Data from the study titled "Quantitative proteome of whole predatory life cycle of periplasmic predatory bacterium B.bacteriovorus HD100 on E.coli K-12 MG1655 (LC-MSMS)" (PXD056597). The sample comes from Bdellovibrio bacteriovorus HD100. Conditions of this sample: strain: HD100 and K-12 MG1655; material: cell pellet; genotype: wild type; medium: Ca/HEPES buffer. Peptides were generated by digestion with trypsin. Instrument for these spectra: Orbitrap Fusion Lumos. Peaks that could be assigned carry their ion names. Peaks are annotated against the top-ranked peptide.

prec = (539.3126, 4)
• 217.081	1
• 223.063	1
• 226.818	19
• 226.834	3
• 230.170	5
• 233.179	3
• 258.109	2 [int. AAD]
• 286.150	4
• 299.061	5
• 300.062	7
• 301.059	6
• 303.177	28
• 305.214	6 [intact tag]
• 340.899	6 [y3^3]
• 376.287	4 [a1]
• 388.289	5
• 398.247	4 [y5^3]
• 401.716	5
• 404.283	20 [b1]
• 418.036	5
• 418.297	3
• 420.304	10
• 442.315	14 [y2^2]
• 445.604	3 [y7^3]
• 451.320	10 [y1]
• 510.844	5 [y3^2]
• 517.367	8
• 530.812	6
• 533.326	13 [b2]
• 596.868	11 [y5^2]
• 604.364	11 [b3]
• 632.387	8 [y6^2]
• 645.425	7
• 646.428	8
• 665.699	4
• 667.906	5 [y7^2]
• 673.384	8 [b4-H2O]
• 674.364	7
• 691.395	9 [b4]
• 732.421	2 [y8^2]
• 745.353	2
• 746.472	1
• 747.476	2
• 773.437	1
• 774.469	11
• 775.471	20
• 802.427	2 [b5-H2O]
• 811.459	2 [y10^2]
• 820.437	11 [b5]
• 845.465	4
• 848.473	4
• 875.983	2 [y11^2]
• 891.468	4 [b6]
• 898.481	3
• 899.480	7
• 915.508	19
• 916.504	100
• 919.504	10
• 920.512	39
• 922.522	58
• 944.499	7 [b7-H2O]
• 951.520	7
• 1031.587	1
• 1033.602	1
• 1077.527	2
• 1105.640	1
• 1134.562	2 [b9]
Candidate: [TMTpro]-VEASEAADGHK[TMTpro]K[TMTpro]
Match probability: 0.99
Modified residues: a TMTpro tag on the N-terminus, a TMTpro tag on K11 and a TMTpro tag on K12; Chemical formula: C75[13C]21H159N19[15N]6O29; Calculated monoisotopic mass: 2153.2262 Da; Mass error: -2.3 ppm; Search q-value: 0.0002; Taxon: Bdellovibrio bacteriovorus